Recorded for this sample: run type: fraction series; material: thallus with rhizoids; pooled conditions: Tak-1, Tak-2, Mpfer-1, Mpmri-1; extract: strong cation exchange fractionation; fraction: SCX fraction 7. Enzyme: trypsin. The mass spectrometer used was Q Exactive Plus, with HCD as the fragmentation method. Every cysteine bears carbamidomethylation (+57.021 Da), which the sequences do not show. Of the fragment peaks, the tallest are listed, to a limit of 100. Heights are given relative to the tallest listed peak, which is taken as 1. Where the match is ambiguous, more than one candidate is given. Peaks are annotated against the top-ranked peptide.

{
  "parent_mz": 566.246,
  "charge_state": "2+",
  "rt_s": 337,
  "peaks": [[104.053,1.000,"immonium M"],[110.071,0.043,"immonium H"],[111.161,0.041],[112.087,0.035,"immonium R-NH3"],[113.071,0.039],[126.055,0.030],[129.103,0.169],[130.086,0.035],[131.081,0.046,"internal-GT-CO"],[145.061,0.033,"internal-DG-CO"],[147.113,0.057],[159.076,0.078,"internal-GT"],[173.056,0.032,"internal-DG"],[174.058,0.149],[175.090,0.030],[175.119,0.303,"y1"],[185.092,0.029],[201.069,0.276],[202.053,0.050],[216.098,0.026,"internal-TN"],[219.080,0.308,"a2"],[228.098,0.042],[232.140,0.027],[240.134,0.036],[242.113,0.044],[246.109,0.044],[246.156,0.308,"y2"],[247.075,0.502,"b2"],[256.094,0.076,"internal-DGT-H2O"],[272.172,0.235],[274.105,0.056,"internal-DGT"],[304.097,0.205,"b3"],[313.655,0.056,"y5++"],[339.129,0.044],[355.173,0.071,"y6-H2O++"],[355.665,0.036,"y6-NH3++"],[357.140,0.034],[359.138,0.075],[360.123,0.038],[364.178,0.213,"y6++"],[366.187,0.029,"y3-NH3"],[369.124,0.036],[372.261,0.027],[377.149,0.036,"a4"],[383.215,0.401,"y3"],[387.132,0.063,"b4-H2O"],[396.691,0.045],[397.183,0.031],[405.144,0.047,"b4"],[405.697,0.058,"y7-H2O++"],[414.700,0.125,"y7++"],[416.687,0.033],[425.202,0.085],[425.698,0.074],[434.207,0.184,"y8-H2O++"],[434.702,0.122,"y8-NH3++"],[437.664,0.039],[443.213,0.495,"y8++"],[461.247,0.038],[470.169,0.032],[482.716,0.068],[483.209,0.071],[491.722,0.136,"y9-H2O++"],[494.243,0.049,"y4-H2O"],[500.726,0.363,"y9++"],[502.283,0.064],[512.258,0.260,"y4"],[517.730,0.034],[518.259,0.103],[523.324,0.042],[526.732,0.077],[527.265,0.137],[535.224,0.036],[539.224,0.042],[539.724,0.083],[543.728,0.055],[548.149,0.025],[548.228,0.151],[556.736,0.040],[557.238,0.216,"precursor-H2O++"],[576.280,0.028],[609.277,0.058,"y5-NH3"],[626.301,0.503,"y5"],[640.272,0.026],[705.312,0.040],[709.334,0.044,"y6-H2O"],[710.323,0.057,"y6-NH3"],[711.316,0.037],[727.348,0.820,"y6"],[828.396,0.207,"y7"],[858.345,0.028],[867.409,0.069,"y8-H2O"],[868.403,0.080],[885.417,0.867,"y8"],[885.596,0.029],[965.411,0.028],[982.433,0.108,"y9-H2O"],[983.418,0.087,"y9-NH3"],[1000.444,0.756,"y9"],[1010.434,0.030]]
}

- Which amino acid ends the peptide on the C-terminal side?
  Arginine [R].

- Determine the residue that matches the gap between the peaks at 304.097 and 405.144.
  Subtraction gives 101.047, which matches the residue mass of threonine (T) (101.048).

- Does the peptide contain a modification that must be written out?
  None.

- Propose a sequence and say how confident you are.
  MDGTTNEHAR
Probability: 99%

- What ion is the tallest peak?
  m/z 104.053 is labelled immonium M, which refers to the immonium ion of methionine.

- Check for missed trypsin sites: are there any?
  Zero missed sites.

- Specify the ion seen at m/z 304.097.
  That peak, m/z 304.097, is b3: the first 3 residues (MDG), charge 1+.

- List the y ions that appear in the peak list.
  y1, y2, y3, y4, y5, y6, y7, y8 and y9.